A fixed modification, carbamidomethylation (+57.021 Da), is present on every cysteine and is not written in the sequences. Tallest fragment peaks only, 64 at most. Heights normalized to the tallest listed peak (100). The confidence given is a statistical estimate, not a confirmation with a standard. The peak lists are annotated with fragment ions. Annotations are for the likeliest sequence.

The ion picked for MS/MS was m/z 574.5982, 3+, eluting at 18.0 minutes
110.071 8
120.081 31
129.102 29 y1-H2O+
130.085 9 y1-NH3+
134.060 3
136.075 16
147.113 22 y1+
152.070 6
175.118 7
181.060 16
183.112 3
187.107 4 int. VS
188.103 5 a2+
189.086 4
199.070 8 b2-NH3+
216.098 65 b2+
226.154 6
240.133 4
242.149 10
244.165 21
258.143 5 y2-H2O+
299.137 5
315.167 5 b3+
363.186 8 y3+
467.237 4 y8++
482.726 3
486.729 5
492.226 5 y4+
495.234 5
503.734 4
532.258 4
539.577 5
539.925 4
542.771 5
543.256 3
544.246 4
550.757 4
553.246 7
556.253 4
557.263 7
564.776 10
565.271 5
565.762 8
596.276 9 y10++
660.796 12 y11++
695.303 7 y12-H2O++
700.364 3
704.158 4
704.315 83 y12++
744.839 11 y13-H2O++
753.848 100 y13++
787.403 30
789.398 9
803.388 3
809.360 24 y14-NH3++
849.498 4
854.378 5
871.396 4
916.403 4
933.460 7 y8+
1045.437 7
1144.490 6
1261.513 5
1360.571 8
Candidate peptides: {"SQVSEEEGREVESEK": "99%"}
Mods: none
Calculated monoisotopic mass: 1720.7752 Da
Mass error: -1.4 ppm
Explained intensity: 57%
Backbone bonds with an ion: 8 of 14
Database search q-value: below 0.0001
Measured neutral mass: 1720.773 Da

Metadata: The study covers Homo sapiens and Mus musculus. Recorded for this sample: strain: C57BL/6; material: cerebellum; genotype: wild type; extract: whole tissue lysate (8 M urea); method: Orbitrap Exploris 480. The digest was prepared with trypsin. MS2 fragmentation method: HCD.